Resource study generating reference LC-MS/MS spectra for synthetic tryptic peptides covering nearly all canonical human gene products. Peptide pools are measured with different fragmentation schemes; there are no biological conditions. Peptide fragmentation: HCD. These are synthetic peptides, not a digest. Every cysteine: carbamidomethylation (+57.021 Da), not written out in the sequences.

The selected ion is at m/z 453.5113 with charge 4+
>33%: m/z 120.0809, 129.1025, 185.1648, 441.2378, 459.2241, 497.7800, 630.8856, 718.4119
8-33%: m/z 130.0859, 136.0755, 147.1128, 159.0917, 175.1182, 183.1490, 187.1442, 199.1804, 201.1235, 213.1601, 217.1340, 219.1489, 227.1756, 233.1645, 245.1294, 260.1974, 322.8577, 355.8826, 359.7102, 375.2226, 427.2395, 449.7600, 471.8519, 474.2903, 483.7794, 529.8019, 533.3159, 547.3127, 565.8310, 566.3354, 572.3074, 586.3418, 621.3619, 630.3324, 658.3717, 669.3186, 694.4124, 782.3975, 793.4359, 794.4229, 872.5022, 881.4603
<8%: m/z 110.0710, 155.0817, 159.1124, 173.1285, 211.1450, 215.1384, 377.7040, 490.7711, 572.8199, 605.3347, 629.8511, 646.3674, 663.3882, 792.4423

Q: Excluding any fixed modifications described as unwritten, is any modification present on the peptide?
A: No.

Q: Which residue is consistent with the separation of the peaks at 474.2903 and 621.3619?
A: Subtraction gives 147.0716, which matches the residue mass of phenylalanine (F) (147.0684).

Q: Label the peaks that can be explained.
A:
147.1128: y1
260.1974: y2
375.2226: y3
474.2903: y4
621.3619: y5
718.4119: y6
359.7102: y6 2+
213.1601: b2
881.4603: b8
441.2378: b8 2+
497.7800: b9 2+
547.3127: b10 2+
129.1025: y1-H2O
130.0859: y1-NH3
629.8511: y11-H2O 2+
630.3324: y11-NH3 2+
605.3347: b6-NH3
185.1648: a2
217.1340: internal PF-CO
245.1294: internal PF
459.2241: internal PFVD
572.3074: internal PFVDI
110.0710: H immonium
120.0809: F immonium

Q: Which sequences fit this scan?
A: IVGKHSVCLVPFVDIK
Confidence in the match: 0.99

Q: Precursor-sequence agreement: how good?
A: The computed m/z is 453.5117; the error is therefore -0.8 ppm.

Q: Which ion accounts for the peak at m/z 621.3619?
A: m/z 621.3619 represents y5, namely the last 5 residues (FVDIK), charge 1+.

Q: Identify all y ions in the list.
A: y1, y2, y3, y4, y5 and y6.

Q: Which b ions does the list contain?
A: b2, b8, b9 and b10.